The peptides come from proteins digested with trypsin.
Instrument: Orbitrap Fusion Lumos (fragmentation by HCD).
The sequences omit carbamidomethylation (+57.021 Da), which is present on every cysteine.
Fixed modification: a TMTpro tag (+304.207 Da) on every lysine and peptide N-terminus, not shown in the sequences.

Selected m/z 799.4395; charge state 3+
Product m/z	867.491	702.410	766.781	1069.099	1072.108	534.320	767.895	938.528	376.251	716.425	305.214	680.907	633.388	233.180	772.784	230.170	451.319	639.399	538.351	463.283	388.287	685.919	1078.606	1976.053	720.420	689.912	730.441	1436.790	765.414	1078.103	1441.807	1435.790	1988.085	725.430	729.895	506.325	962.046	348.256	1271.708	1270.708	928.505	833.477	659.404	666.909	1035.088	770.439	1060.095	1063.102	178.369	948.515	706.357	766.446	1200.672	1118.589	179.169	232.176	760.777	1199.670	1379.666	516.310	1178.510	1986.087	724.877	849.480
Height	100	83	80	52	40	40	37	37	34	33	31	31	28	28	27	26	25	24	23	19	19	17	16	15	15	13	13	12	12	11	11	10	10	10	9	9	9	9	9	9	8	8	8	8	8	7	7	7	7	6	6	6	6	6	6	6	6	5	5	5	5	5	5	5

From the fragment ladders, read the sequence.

The neutral mass calculated from the precursor m/z 799.4395 and charge 3+ is 2395.297 Da.

y series, read from the C-terminus, starting from water plus a proton (19.018):
y1 451.319: +432.301 = K(+304.21)
y2 538.351: +87.032 = S
y3 639.399: +101.048 = T
y4 770.439: +131.040 = M
y5 867.491: +97.052 = P
y6 938.528: +71.037 = A
From the last y ion to the whole peptide (MH+): 1457.78 = a gap, left open

Stepping through the b ions from the N-terminus, beginning from a proton (1.007):
b1 376.251: +375.244 = A with the terminal +304.21
b2 463.283: +87.032 = S
b3 534.320: +71.037 = A
b4 633.388: +99.068 = V

From b 633.388, y 938.528 and the neutral mass: 825.40 = a gap, left open

Sequence with mass gaps: ASAV[825.40]APMTSK.

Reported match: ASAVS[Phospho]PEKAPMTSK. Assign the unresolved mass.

825.40 = S[Phospho]PEK[TMTpro] (calculated 825.396)
Total: 2395.300 Da calculated, 2395.297 Da from the precursor.

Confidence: 99%
Fragment assignments: 305.214 = tag ion; 348.256 = a1+; 376.251 = b1+; 451.319 = y1+; 463.283 = b2+; 506.325 = a3+; 516.310 = b3-H2O+; 534.320 = b3+; 538.351 = y2+; 633.388 = b4+; 639.399 = y3+; 659.404 = int PEK; 680.907 = b8-H3PO4++; 685.919 = y7++; 702.410 = b5-H3PO4+; 716.425 = b9-H3PO4++; 729.895 = b8++; 730.441 = int PEKA; 765.414 = b9++; 766.781 = parent-H3PO4+++; 770.439 = y4+; 833.477 = y10-H3PO4++; 849.480 = y5-H2O+; 867.491 = y5+; 928.505 = b7-H3PO4+; 938.528 = y6+; 962.046 = y13-H3PO4++